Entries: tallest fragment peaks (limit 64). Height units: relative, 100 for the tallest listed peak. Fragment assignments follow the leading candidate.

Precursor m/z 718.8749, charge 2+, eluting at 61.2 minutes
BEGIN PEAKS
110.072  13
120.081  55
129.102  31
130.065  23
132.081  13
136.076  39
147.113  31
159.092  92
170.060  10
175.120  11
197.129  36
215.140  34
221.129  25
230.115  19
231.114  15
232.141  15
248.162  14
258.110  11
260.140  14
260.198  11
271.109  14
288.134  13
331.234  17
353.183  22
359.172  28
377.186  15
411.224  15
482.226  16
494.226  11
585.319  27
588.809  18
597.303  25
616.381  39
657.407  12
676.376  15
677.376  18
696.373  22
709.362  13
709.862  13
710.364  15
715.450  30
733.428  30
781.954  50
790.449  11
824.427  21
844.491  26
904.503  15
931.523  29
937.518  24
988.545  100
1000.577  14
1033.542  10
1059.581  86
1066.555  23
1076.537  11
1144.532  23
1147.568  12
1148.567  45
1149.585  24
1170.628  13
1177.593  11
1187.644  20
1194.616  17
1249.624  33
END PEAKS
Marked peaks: 129.102: y1-H2O, 136.076: imm Y, 147.113: y1, 159.092: imm W, 215.140: a2, 248.162: y2, 353.183: b3-H2O, 411.224: y3, 482.226: b4-H2O, 588.809: y9-H2O++, 597.303: y4, 696.373: y5, 709.862: prec-H2O++, 710.364: prec-NH3++, 824.427: y6, 937.518: y7, 1066.555: y8, 1177.593: y9-NH3, 1194.616: y9
Peptide call: EIQELQVWYTK
Confidence: 0.99
Mods: none
Chemical formula: C67H101N15O20
Cleavages seen: 9 of 10
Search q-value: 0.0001
Taxon: Mus musculus
Observed mass: 1435.735 Da
Residues the ladder does not order: E1-I2

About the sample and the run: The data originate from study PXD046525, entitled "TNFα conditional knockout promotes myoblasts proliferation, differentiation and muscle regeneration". The sample is from Mus musculus. Proteins were cut into peptides with trypsin. Recorded with HCD fragmentation (instrument: Orbitrap Exploris 480).